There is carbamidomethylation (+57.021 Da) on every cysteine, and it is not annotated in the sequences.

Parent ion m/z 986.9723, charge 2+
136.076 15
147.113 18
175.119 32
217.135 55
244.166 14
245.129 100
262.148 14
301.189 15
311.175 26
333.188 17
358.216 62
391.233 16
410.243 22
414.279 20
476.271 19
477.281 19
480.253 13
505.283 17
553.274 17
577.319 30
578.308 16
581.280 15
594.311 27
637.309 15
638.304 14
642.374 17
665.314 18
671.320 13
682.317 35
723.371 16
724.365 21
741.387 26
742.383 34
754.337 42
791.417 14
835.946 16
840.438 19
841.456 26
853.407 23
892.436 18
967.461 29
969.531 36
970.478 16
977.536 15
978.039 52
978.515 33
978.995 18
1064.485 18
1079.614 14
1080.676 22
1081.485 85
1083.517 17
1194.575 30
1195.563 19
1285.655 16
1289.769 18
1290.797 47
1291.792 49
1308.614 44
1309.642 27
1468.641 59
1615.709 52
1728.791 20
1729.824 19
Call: PFLFCNINNVCNFASR
Conf.: 99%
Modifications: only the fixed ones
Error: +11.0 ppm
Share of listed intensity explained: 42%
Cleavage: one end was not made by the enzyme
Order not shown by the fragments: P1-F2
Labelled peaks: 245.129: b2 | 1081.485: y9 | 358.216: b3 | 1468.641: y12 | 217.135: a2 | 1615.709: y13 | 1308.614: y11 | 754.337: y6 | 175.119: y1 | 1194.575: y10 | 594.311: y5 | 853.407: y7 | 1728.791: y14 | 665.314: b5 | 892.436: b7 | 505.283: b4 | 333.188: y3 | 262.148: y2 | 480.253: y4

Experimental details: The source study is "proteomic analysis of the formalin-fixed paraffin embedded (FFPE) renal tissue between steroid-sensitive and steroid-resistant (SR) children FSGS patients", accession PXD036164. The specimen is from Homo sapiens. Recorded for this sample: material: kidney biopsy, formalin-fixed paraffin-embedded; clinical group: focal segmental glomerulosclerosis (children). The protein sample was treated with trypsin for digestion. Setup: Q Exactive HF, HCD.